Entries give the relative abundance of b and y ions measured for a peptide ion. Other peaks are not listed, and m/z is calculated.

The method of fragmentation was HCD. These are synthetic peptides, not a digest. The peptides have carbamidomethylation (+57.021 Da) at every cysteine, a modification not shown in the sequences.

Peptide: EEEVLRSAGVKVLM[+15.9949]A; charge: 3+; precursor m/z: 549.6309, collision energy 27
580.8446 / 10000 [y11^2]
694.9001 / 7061 [y13^2]
630.3788 / 4897 [y12^2]
524.3026 / 3323 [y10^2]
733.4277 / 2991 [y7]
259.0925 / 1332 [b2]
237.0903 / 1251 [y2]
577.3378 / 1092 [y5]
759.4214 / 1061 [y14^2]
350.1744 / 630 [y3]
891.4968 / 403 [y9]
705.9012 / 390 [b13^2]

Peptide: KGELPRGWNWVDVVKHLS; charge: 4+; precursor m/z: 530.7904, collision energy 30
612.8173 / 10000 [b10^2]
519.7776 / 8569 [b9^2]
797.4516 / 7773 [y7]
719.8649 / 4272 [b12^2]
399.5523 / 3474 [y10^3]
720.3751 / 3438 [y12^2]
598.8248 / 2979 [y10^2]
664.6865 / 2712 [y17^3]
634.6760 / 2561 [b16^3]
583.3562 / 2229 [y5]
356.1928 / 2096 [y3]
341.7159 / 1705 [y6^2]
484.2878 / 1672 [y4]
399.2294 / 1312 [y7^2]
662.3515 / 1309 [b11^2]
219.1339 / 1305 [y2]
408.8806 / 1218 [b10^3]
106.0499 / 1172 [y1]
682.4246 / 1111 [y6]
110.0706 / 1019 [imm(H)]
769.3992 / 819 [b13^2]
896.5200 / 801 [y8]
448.7636 / 790 [y8^2]
672.3707 / 618 [b17^3]
513.2686 / 482 [b13^3]
292.1818 / 465 [y5^2]
602.6652 / 393 [y15^3]
428.2504 / 338 [b4]
818.9333 / 253 [b14^2]
882.9808 / 243 [b15^2]
462.7561 / 216 [b8^2]
315.1663 / 208 [b3]
541.8033 / 153 [y9^2]
480.2457 / 145 [b12^3]

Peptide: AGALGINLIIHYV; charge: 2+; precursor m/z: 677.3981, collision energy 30
1041.6091 / 10000 [y9]
200.1030 / 9351 [b3]
418.2085 / 7451 [y3]
871.5036 / 7090 [y7]
370.2085 / 4514 [b5]
531.2925 / 3848 [y4]
644.3766 / 2935 [y5]
313.1870 / 2120 [b4]
757.4607 / 2047 [y6]
984.5877 / 1891 [y8]
281.1496 / 1650 [y2]
710.4196 / 1270 [b8]
483.2926 / 1068 [b6]
1154.6932 / 1064 [y10]
129.0659 / 971 [b2]
577.8502 / 486 [y10^2]
118.0863 / 314 [y1]

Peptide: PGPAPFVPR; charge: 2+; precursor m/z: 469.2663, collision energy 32
615.3613 / 10000 [y5]
308.1843 / 6504 [y5^2]
840.4727 / 3901 [y8]
155.0815 / 3425 [b2]
323.1714 / 2686 [b4]
392.2292 / 2001 [y7^2]
783.4512 / 1842 [y7]
686.3984 / 1652 [y6]
252.1343 / 1399 [b3]
175.1190 / 1162 [y1]
272.1717 / 885 [y2]
518.3085 / 754 [y4]
371.2401 / 435 [y3]
420.7400 / 385 [y8^2]
343.7029 / 325 [y6^2]

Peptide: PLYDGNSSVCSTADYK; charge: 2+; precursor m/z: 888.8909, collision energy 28
211.1441 / 10000 [b2]
310.1761 / 8359 [y2]
1566.6377 / 7603 [y14]
489.2344 / 6992 [b4]
844.3505 / 6514 [y7]
1403.5743 / 6196 [y13]
1288.5474 / 5928 [y12]
1117.4830 / 5762 [y10]
1030.4509 / 4290 [y9]
783.8224 / 3506 [y14^2]
1467.6056 / 3140 [b14]
374.2074 / 3137 [b3]
943.4189 / 2786 [y8]
425.2031 / 2732 [y3]
684.3199 / 2445 [y6]
597.2878 / 2134 [y5]
1231.5260 / 2030 [y11]
147.1128 / 1743 [y1]
496.2402 / 1597 [y4]
933.4312 / 1172 [b9]
747.3308 / 1146 [b7]
840.3645 / 1086 [y15^2]

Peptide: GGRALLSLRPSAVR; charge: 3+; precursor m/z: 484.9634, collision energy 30
529.3093 / 10000 [y5]
639.8857 / 8184 [b13^2]
591.8695 / 7939 [y11^2]
590.3515 / 6016 [b12^2]
175.1190 / 5649 [y1]
462.7905 / 5283 [b9^2]
556.3510 / 3350 [y10^2]
499.8089 / 2886 [y9^2]
443.2669 / 2024 [y8^2]
655.3886 / 1962 [b7]
568.3566 / 1682 [b6]
265.1583 / 1534 [y5^2]
271.1513 / 1375 [b3]
768.4727 / 1013 [b8]
455.2725 / 975 [b5]
432.2565 / 787 [y4]
399.7509 / 687 [y7^2]
554.8329 / 650 [b11^2]
115.0502 / 538 [b2]
328.1979 / 371 [b7^2]
345.2245 / 289 [y3]
343.2088 / 225 [y6^2]